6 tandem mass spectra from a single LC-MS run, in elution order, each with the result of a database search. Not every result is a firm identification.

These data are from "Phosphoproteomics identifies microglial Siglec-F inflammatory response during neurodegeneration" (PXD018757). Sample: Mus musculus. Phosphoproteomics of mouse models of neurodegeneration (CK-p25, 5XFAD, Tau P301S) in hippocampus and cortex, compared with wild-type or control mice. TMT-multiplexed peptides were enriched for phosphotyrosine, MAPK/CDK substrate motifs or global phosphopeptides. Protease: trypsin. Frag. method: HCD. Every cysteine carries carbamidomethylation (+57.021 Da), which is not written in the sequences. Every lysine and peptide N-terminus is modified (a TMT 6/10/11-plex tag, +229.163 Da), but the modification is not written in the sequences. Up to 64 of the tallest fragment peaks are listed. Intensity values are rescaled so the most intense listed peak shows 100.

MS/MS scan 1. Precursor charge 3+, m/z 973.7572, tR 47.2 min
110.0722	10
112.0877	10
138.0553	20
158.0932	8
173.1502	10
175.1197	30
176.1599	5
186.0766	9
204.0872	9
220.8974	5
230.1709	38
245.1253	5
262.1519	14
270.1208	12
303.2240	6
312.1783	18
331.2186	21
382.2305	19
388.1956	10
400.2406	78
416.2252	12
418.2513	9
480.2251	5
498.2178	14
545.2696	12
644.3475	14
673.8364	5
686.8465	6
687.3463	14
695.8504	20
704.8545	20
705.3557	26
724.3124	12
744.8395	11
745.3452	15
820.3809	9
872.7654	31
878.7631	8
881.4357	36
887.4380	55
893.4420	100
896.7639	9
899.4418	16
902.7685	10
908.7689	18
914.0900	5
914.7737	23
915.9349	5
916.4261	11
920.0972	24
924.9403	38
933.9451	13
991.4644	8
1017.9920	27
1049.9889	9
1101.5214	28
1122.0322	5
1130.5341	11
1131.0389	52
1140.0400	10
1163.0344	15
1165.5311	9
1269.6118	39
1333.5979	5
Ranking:
- TS(ph)PEPQRENAS(ph)PAPGTTAEEAM(ox)SR: fair
Neutral mass: 2918.250 Da
Matched peaks: y1 175.1197 | y2 262.1519 | y4 480.2251 | y13 1333.5979 | b1 331.2186 | b2 498.2178 | b4 724.3124 | y1-NH3 158.0932 | y2-NH3 245.1253 | y4-CH4SO 416.2252 | y5-CH4SO 545.2696 | y7-CH4SO 745.3452 | y11-CH4SO 1101.5214 | y13-CH4SO 1269.6118 | b2-H3PO4 400.2406 | b11-H3PO4^2 744.8395 | a1 303.2240 | immonium R-NH3 112.0877 | cleaved tag 230.1709

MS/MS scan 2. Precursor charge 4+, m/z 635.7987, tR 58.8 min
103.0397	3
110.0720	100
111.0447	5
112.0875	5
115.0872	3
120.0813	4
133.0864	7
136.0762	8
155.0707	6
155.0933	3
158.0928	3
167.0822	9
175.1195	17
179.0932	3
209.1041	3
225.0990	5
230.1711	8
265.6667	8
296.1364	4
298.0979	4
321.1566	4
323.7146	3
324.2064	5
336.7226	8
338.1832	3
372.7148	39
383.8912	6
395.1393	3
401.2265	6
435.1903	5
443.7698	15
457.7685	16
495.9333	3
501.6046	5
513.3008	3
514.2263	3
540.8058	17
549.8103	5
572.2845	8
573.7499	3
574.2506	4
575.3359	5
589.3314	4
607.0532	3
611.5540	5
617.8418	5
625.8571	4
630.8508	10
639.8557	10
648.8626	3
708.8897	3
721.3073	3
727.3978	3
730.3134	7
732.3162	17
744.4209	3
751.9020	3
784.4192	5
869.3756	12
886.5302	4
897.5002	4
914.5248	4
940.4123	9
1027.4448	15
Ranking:
- GSALDAAVS(ph)PLCENGDDSLSPR: speculative
- GSALDAAVSPLCENGDDS(ph)LSPR: speculative
- GSALDAAVSPLCENGDDSLS(ph)PR: speculative
The doubt is over which residue is modified.
Neutral mass: 2539.166 Da
Matched peaks, assuming the first: y1 175.1195 | y13^2 730.3134 | b6 744.4209 | b8 914.5248 | y1-NH3 158.0928 | immonium R-NH3 112.0875 | cleaved tag 230.1711

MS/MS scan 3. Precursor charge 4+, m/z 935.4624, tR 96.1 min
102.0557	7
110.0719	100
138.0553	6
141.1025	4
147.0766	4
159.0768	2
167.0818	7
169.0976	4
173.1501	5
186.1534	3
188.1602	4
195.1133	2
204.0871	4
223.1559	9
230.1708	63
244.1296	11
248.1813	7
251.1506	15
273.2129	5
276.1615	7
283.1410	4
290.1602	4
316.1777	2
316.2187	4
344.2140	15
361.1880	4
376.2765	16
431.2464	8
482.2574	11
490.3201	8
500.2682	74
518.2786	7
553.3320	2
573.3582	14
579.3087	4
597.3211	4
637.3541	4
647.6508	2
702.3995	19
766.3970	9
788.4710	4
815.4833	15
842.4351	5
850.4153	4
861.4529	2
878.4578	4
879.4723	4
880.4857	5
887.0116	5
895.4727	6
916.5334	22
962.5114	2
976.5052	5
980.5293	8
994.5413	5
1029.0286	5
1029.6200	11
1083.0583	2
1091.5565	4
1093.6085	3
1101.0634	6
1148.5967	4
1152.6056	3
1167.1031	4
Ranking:
- NSSPPPS(ph)PNKNNNAVDS(ph)GIHLTIEM(ox)NK: tentative
- NSS(ph)PPPSPNKNNNAVDS(ph)GIHLTIEM(ox)NK: speculative
- NSS(ph)PPPS(ph)PNKNNNAVDSGIHLTIEM(ox)NK: speculative
The doubt is over which residue is modified.
Organism: Mus musculus; Neutral mass: 3737.820 Da
Matched peaks, assuming the first: y1 376.2765 | y2 490.3201 | y3 637.3541 | y4 766.3970 | y6 980.5293 | y7 1093.6085 | b1 344.2140 | b2 431.2464 | b3 518.2786 | y3-CH4SO 573.3582 | y4-CH4SO 702.3995 | y5-CH4SO 815.4833 | y6-CH4SO 916.5334 | y6-H2O 962.5114 | y6-NH3^2 482.2574 | y7-CH4SO 1029.6200 | b3-H2O 500.2682 | b4-H2O 597.3211 | b7-H3PO4 878.4578 | a1 316.2187 | int(PP) 195.1133 | int(IH-CO) 223.1559 | int(IH) 251.1506 | immonium E 102.0557 | immonium H 110.0719 | cleaved tag 230.1708

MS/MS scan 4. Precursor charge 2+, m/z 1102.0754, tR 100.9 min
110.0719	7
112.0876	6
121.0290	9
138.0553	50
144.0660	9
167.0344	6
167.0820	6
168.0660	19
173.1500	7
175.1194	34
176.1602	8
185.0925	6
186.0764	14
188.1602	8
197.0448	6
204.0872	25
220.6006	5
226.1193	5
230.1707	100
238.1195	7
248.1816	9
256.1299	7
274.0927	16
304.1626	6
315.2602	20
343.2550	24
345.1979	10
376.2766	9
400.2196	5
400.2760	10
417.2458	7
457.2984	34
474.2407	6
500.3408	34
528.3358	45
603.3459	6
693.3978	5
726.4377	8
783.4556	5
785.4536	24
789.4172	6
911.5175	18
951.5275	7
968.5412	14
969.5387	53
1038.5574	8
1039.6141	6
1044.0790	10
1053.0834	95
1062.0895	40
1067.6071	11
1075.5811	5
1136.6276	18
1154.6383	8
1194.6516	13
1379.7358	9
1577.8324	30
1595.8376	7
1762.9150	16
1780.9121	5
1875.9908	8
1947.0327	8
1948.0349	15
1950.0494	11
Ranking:
- LGGAPTGQGVS(ph)PSPSAILER: fair
- LGGAPTGQGVSPS(ph)PSAILER: speculative
The doubt is over which residue is modified.
Organism: Mus musculus; Neutral mass: 2202.136 Da
Matched peaks, assuming the first: y1 175.1194 | y2 304.1626 | y3 417.2458 | y7 785.4536 | y9 969.5387 | b1 343.2550 | b2 400.2760 | b3 457.2984 | b4 528.3358 | b6 726.4377 | b7 783.4556 | b8 911.5175 | b9 968.5412 | b10 1067.6071 | y3-NH3 400.2196 | y10-H3PO4 1038.5574 | y12-H3PO4 1194.6516 | y14-H3PO4 1379.7358 | y16-H3PO4 1577.8324 | y16-H3PO4^2 789.4172 | y19-H3PO4 1762.9150 | b11-H3PO4 1136.6276 | a1 315.2602 | a4 500.3408 | a10 1039.6141 | precursor-H3PO4^2 1053.0834 | int(PS-H2O) 167.0820 | int(PS) 185.0925 | int(GAP) 226.1193 | int(PTG-H2O) 238.1195 | int(PTG) 256.1299 | immonium R-NH3 112.0876 | cleaved tag 230.1707

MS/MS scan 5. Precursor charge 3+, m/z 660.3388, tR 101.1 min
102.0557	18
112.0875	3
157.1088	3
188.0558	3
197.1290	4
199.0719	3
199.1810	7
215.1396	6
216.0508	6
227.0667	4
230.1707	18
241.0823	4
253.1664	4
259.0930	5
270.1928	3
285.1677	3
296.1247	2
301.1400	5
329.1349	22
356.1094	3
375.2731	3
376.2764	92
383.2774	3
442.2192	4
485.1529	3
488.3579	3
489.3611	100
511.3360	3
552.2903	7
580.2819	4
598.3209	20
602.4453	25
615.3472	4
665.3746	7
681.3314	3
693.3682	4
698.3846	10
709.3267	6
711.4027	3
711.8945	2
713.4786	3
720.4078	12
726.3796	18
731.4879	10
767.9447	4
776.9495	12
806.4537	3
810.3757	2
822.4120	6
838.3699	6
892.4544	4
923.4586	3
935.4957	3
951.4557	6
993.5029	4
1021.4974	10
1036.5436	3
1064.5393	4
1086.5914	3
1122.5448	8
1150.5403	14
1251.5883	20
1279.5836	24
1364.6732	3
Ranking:
- LSQDS(ph)S(ph)QIELLK: tentative
- LS(ph)QDS(ph)SQIELLK: speculative
- LS(ph)QDSS(ph)QIELLK: speculative
The doubt is over which residue is modified.
Neutral mass: 1977.995 Da
Matched peaks, assuming the first: y1 376.2764 | y2 489.3611 | y3 602.4453 | y4 731.4879 | y4-H2O 713.4786 | y10-H3PO4^2 726.3796 | y11-NH3^2 810.3757 | b8-H3PO4 1150.5403 | b9-H3PO4 1279.5836 | immonium E 102.0557 | cleaved tag 230.1707

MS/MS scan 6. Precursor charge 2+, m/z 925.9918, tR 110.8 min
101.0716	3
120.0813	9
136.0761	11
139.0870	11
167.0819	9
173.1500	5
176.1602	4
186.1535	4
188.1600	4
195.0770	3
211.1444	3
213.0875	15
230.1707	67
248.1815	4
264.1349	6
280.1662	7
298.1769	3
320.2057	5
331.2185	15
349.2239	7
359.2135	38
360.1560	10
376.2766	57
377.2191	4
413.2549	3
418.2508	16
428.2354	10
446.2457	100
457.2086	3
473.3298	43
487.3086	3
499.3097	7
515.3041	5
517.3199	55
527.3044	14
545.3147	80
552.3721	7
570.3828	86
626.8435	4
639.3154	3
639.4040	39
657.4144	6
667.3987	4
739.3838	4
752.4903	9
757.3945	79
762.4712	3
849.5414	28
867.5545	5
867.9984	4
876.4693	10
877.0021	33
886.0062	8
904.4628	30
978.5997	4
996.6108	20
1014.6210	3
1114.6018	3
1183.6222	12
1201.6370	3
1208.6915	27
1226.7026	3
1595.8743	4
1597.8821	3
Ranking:
- ESVPDFPLS(ph)PPK: firm
Chemical formula: C77[13C]8H134N15[15N]2O26P; Organism: Mus musculus; Neutral mass: 1849.969 Da; Order taken from the database: P4-D5, P7-L8
Matched peaks: y1 376.2766 | y2 473.3298 | y3 570.3828 | b1 359.2135 | b2 446.2457 | b3 545.3147 | b5 757.3945 | b6 904.4628 | b8 1114.6018 | y3-H2O 552.3721 | y4-H3PO4 639.4040 | y5-H3PO4 752.4903 | y6-H3PO4 849.5414 | y7-H3PO4 996.6108 | y9-H3PO4 1208.6915 | b2-H2O 428.2354 | b3-H2O 527.3044 | b5-H2O 739.3838 | b9-H3PO4 1183.6222 | a1 331.2185 | a2 418.2508 | a3 517.3199 | a6 876.4693 | precursor-H3PO4^2 877.0021 | int(PL) 211.1444 | int(PD) 213.0875 | int(PDF) 360.1560 | int(PDFP) 457.2086 | immonium F 120.0813 | cleaved tag 230.1707